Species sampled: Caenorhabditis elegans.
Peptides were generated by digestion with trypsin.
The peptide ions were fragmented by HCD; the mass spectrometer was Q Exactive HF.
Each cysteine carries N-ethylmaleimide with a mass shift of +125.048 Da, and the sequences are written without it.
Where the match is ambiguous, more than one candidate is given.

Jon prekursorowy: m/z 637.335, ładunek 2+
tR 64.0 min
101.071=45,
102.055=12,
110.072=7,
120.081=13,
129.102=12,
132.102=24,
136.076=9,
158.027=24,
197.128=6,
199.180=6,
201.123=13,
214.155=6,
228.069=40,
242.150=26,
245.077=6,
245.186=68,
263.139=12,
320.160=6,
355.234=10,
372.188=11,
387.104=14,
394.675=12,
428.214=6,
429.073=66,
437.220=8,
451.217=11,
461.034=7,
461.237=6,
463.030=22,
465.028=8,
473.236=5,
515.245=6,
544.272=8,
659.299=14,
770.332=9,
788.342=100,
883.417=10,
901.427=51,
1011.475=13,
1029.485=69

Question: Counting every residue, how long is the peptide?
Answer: 10 residues in total.

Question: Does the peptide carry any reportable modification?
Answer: Yes. Modification(s): a diglycine remnant of ubiquitin on K1.

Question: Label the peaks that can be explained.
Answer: 132.102 (y1 +L), 245.186 (y2 +L), 372.188 (b2 +K(gg)E), 473.236 (b3 +T), 544.272 (b4 +A), 659.299 (b5 +D), 788.342 (b6 +E), 394.675 (b6++), 901.427 (b7 +L), 451.217 (b7++), 1029.485 (b8 +Q), 515.245 (b8++), 355.234 (y3-H2O), 770.332 (b6-H2O), 883.417 (b7-H2O), 1011.475 (b8-H2O), 214.155 (int. LQ-CO), 242.150 (int. LQ), 245.077 (int. DE), 101.071 (imm Q), 102.055 (imm E)

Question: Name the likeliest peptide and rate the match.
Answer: K(gg)ETADELQLL
Probability: 0.99
Alternative assignments: nothing close

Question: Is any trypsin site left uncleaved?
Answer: Zero.